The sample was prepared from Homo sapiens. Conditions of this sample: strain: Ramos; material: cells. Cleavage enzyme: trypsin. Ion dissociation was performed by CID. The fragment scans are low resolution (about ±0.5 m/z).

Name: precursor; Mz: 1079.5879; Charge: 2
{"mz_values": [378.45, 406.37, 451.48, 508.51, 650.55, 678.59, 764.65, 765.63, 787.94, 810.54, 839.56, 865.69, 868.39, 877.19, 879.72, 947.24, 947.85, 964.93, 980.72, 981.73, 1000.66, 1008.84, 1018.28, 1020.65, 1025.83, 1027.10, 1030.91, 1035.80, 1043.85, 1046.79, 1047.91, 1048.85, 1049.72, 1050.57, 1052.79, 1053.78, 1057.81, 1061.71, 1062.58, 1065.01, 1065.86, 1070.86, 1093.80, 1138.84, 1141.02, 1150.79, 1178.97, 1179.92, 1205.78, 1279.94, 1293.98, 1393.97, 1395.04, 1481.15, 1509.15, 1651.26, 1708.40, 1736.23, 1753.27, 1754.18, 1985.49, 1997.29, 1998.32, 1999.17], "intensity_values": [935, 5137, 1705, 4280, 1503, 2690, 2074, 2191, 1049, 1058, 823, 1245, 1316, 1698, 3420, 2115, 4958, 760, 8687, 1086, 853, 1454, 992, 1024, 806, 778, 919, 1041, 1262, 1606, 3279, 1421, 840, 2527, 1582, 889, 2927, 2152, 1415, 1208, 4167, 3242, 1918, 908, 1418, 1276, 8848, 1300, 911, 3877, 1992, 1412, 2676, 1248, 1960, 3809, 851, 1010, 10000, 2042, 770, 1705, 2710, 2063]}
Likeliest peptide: [TMTpro]-TPFNTDLGENSGIGK[TMTpro] (prob. 99%)
Elemental formula: C82[13C]14H154N20[15N]4O31
Explained intensity: 65%
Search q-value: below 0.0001
Protein match: Mis18-binding protein 1 (MIS18BP1, Q6P0N0)
Measured neutral mass: 2157.161 Da
Stretches of unproven order: P2-F3, G12-I13
Interpreted peaks: a1 (378.45) | b1 (406.37) | y1 (451.48) | y2 (508.51) | b3 (650.55) | y4 (678.59) | b4 (764.65) | y5 (765.63) | b5 (865.69) | y14-H2O²⁺ (868.39) | y14²⁺ (877.19) | y6 (879.72) | b6 (980.72) | b6 isotope (981.73) | y7 (1008.84) | y8 (1065.86) | precursor-H2O²⁺ (1070.86) | b7 (1093.80) | b8 (1150.79) | y9 (1178.97) | y9 isotope (1179.92) | b9 (1279.94) | y10 (1293.98) | b10 (1393.97) | y11 (1395.04) | b11 (1481.15) | y12 (1509.15) | b13 (1651.26) | y14-NH3 (1736.23) | y14 (1753.27) | y14 isotope (1754.18)